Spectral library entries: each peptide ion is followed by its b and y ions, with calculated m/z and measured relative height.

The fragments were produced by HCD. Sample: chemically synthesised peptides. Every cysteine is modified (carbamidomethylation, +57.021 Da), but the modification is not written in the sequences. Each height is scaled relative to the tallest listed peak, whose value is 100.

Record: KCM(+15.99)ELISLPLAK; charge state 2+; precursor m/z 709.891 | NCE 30
<peaks>
mz:147.113 int:26 y1
mz:218.150 int:46 y2
mz:289.133 int:14 b2
mz:331.234 int:6 y3
mz:428.287 int:100 y4
mz:436.168 int:1 b3
mz:439.709 int:5 b7++
mz:496.251 int:5 b8++
mz:541.371 int:10 y5
mz:544.778 int:12 b9++
mz:565.211 int:6 b4
mz:601.320 int:1 b10++
mz:628.403 int:34 y6
mz:636.838 int:5 b11++
mz:645.843 int:29 y11++
mz:678.295 int:7 b5
mz:741.487 int:26 y7
mz:791.379 int:19 b6
mz:854.571 int:16 y8
mz:878.411 int:13 b7
mz:983.614 int:14 y9
mz:991.495 int:50 b8
mz:1088.548 int:2 b9
mz:1130.649 int:14 y10
mz:1201.632 int:9 b10
mz:1272.669 int:10 b11
mz:1290.680 int:15 y11
</peaks>

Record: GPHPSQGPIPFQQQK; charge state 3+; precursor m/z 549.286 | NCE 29
<peaks>
mz:147.113 int:2 y1
mz:155.081 int:2 b2
mz:292.140 int:5 b3
mz:331.156 int:6 b7++
mz:379.683 int:32 b8++
mz:388.208 int:51 y6++
mz:403.230 int:3 y3
mz:436.225 int:5 b9++
mz:531.289 int:7 y4
mz:604.284 int:6 b6
mz:661.305 int:42 b7
mz:678.357 int:12 y5
mz:758.358 int:6 b8
mz:775.410 int:100 y6
mz:871.442 int:23 b9
mz:888.494 int:3 y7
</peaks>

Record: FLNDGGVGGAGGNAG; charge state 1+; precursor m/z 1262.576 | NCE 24
<peaks>
mz:261.119 int:1 y3
mz:375.162 int:3 y5
mz:375.203 int:1 b3
mz:446.199 int:3 y6
mz:490.230 int:3 b4
mz:503.221 int:13 y7
mz:547.251 int:2 b5
mz:560.242 int:100 y8
mz:604.273 int:4 b6
mz:659.311 int:21 y9
mz:703.341 int:23 b7
mz:716.332 int:20 y10
mz:760.362 int:13 b8
mz:773.354 int:35 y11
mz:817.384 int:13 b9
mz:888.421 int:51 b10
mz:945.442 int:15 b11
mz:1002.424 int:38 y13
mz:1115.508 int:1 y14
mz:1116.507 int:34 b13
mz:1187.544 int:64 b14
</peaks>

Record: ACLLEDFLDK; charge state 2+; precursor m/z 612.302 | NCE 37
<peaks>
mz:147.113 int:13 y1
mz:232.075 int:100 b2
mz:262.140 int:39 y2
mz:345.159 int:19 b3
mz:375.224 int:27 y3
mz:522.292 int:32 y4
mz:637.319 int:24 y5
mz:766.362 int:34 y6
mz:879.446 int:47 y7
mz:992.530 int:32 y8
</peaks>

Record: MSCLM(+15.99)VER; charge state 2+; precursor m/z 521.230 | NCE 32
<peaks>
mz:175.119 int:42 y1
mz:219.080 int:29 b2
mz:275.636 int:1 y4++
mz:304.162 int:23 y2
mz:332.178 int:5 y5++
mz:379.110 int:14 b3
mz:403.230 int:41 y3
mz:412.194 int:31 y6++
mz:455.710 int:13 y7++
mz:550.265 int:81 y4
mz:639.230 int:1 b5
mz:663.349 int:87 y5
mz:823.380 int:73 y6
mz:910.412 int:100 y7
</peaks>

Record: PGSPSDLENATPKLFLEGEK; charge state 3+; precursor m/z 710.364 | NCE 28
<peaks>
mz:147.113 int:15 y1
mz:155.081 int:54 b2
mz:242.114 int:74 b3
mz:276.155 int:3 y2
mz:333.177 int:23 y3
mz:462.219 int:8 y4
mz:530.805 int:26 y9++
mz:541.225 int:13 b6
mz:575.304 int:8 y5
mz:581.329 int:8 y10++
mz:654.309 int:5 b7
mz:673.869 int:8 y12++
mz:704.359 int:36 b14++
mz:722.372 int:13 y6
mz:738.391 int:10 y13++
mz:783.352 int:10 b8
mz:794.933 int:23 y14++
mz:835.456 int:18 y7
mz:852.446 int:15 y15++
mz:895.962 int:23 y16++
mz:897.395 int:8 b9
mz:927.468 int:5 b18++
mz:944.489 int:100 y17++
mz:963.551 int:5 y8
mz:968.432 int:8 b10
mz:988.005 int:31 y18++
mz:1016.515 int:56 y19++
mz:1060.604 int:54 y9
mz:1069.480 int:5 b11
mz:1161.651 int:13 y10
mz:1232.688 int:8 y11
mz:1346.731 int:10 y12
mz:1475.774 int:5 y13
</peaks>

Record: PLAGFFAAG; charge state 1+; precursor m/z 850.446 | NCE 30
<peaks>
mz:211.144 int:68 b2
mz:282.181 int:74 b3
mz:339.203 int:60 b4
mz:486.271 int:100 b5
mz:633.340 int:56 b6
mz:704.377 int:43 b7
mz:775.414 int:27 b8
</peaks>

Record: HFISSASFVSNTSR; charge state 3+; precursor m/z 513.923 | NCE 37
<peaks>
mz:175.119 int:33 y1
mz:243.129 int:6 b4++
mz:262.151 int:7 y2
mz:285.135 int:35 b2
mz:363.199 int:9 y3
mz:398.219 int:12 b3
mz:477.242 int:23 y4
mz:485.251 int:6 b4
mz:564.274 int:100 y5
mz:572.283 int:10 b5
mz:643.320 int:10 b6
mz:663.342 int:40 y6
mz:730.352 int:18 b7
mz:810.410 int:14 y7
mz:877.420 int:8 b8
mz:897.442 int:5 y8
</peaks>

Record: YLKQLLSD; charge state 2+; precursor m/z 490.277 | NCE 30
<peaks>
mz:134.045 int:26 y1
mz:221.077 int:100 y2
mz:277.155 int:13 b2
mz:323.700 int:4 b5++
mz:334.161 int:4 y3
mz:380.242 int:2 b6++
mz:405.250 int:2 b3
mz:423.758 int:6 b7++
mz:447.245 int:1 y4
mz:533.308 int:14 b4
mz:575.304 int:2 y5
mz:646.392 int:35 b5
mz:703.398 int:51 y6
mz:759.476 int:20 b6
mz:816.483 int:10 y7
mz:846.508 int:2 b7
</peaks>

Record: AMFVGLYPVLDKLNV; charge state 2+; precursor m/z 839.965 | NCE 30
<peaks>
mz:203.085 int:45 b2
mz:232.129 int:11 y2
mz:345.213 int:2 y3
mz:350.153 int:74 b3
mz:449.222 int:9 b4
mz:449.274 int:4 y8++
mz:473.308 int:19 y4
mz:506.243 int:17 b5
mz:530.805 int:3 y9++
mz:588.335 int:21 y5
mz:619.327 int:21 b6
mz:701.419 int:18 y6
mz:782.391 int:9 b7
mz:800.488 int:4 y7
mz:897.540 int:100 y8
mz:1060.604 int:41 y9
mz:1173.688 int:6 y10
mz:1230.709 int:31 y11
mz:1329.778 int:9 y12
mz:1447.802 int:3 b13
mz:1476.846 int:2 y13
</peaks>

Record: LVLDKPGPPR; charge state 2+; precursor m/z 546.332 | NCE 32
<peaks>
mz:175.119 int:16 y1
mz:213.160 int:36 b2
mz:272.172 int:1 y2
mz:326.200 int:13 y6++
mz:326.244 int:3 b3
mz:369.224 int:4 y3
mz:383.714 int:4 y7++
mz:426.246 int:6 y4
mz:440.256 int:24 y8++
mz:441.271 int:7 b4
mz:489.790 int:14 y9++
mz:523.299 int:100 y5
mz:651.394 int:27 y6
mz:766.421 int:29 y7
mz:879.505 int:44 y8
mz:978.573 int:3 y9
</peaks>